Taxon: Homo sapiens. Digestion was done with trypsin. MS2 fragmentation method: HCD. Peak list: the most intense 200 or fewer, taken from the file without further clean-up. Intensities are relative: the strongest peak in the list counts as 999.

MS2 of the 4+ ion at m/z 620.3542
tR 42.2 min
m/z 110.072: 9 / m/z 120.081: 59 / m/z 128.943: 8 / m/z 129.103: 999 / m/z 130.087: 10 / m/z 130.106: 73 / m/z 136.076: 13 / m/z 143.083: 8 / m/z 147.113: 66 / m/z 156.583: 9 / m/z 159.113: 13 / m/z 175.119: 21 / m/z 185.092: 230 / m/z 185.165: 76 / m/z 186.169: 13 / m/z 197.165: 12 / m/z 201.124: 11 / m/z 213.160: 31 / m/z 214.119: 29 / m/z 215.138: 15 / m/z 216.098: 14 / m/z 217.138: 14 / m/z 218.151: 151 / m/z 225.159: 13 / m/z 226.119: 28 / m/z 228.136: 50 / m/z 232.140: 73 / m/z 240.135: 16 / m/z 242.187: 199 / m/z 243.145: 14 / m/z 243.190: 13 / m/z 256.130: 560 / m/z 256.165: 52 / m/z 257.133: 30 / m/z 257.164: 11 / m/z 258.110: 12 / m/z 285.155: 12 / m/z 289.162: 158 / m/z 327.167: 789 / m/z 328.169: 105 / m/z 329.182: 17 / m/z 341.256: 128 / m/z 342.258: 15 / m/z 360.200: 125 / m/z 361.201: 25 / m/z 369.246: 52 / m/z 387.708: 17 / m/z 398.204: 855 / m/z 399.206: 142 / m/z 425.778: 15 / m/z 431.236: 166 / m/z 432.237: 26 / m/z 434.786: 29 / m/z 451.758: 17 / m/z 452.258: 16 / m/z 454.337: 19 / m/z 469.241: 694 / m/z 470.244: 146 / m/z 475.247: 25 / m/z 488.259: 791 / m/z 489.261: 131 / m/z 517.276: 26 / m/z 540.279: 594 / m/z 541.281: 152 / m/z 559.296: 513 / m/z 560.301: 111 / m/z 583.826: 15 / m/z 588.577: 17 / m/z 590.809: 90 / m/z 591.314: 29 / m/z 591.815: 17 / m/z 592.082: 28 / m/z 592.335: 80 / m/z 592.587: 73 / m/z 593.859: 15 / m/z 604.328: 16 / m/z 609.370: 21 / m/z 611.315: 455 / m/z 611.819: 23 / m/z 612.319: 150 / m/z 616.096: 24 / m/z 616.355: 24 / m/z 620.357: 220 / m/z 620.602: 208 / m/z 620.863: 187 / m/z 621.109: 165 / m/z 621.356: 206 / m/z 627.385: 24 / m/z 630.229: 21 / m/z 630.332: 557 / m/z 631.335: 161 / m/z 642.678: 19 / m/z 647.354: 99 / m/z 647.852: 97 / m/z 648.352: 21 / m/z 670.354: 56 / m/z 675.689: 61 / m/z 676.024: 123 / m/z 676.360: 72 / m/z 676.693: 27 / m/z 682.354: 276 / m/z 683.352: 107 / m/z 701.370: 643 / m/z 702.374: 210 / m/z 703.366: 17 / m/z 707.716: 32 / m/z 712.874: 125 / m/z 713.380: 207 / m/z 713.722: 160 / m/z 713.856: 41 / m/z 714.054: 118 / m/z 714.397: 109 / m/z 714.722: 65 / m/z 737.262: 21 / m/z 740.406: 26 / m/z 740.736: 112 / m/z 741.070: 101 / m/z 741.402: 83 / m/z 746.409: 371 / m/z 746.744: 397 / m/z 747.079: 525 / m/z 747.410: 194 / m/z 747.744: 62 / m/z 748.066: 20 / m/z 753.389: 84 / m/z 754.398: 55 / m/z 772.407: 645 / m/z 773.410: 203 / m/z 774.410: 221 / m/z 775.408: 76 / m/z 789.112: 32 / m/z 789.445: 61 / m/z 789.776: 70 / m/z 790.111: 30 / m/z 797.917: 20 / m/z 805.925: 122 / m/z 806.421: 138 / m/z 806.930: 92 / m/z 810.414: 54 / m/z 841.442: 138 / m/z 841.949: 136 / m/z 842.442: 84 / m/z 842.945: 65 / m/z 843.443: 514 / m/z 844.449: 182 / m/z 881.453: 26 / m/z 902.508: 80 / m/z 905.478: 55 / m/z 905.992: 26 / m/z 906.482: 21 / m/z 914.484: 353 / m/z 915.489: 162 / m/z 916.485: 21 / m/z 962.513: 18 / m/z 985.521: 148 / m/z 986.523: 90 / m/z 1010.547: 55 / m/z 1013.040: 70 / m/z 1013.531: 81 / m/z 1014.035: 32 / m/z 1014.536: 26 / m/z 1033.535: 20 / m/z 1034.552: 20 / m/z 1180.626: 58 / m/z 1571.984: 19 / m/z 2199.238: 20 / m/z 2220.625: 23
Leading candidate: LKVLTNKASVMLFMKGNKQEAK, probability 99%
Modifications: none
Formula: C110H192N30O30S2
Monoisotopic mass: 2477.3862 Da
Intensity explained: 29%
Bond coverage: 17 of 21
Source protein: Glutaredoxin-3 (GLRX3, O76003)
Residues: 239-260
Species: Homo sapiens
Measured neutral mass: 2477.388 Da
Residues whose order the peaks leave open: S9-V10, G16-K18, Q19-E20
Fragment ions:
y1-H2O: 129.103
y20³⁺+2i: 747.079
y20³⁺+i: 746.744
y20³⁺: 746.409
y7: 774.410
prec⁴⁺: 620.357
y19³⁺: 713.380
b2: 242.187
y20³⁺+3i: 747.410
y2: 218.151
y14²⁺+i: 806.421
y15²⁺: 841.442
y15²⁺+i: 841.949
b3: 341.256
y12²⁺: 712.874
y18³⁺+i: 676.024
y14²⁺: 805.925
y11²⁺: 647.354
y11²⁺+i: 647.852
y14²⁺+2i: 806.930
y10²⁺: 590.809
y8: 902.508
y7+i: 775.408
y1-H2O+i: 130.106
y18³⁺+2i: 676.360
y21³⁺+2i: 789.776
y18²⁺: 1013.040
y1: 147.113
y18³⁺: 675.689
y21³⁺+i: 789.445
immonium F: 120.081
y10: 1180.626
y16²⁺: 905.478
y21³⁺: 789.112
y21³⁺+3i: 790.111
b8²⁺: 434.786
y10²⁺+i: 591.314
y21⁴⁺: 592.082
y18³⁺+3i: 676.693
y9²⁺: 517.276
y4: 475.247
prec-NH3⁴⁺: 616.096
y11²⁺+2i: 648.352
y9: 1033.535
b4: 454.337
y17²⁺: 962.513
y10²⁺+2i: 591.815
y7²⁺: 387.708
y8²⁺: 451.758
y3-H2O: 329.182
y8²⁺+i: 452.258
b3+i: 342.258
b8-H2O²⁺: 425.778
b2-NH3: 225.159
b2+i: 243.190
y2-NH3: 201.124
y1-NH3: 130.087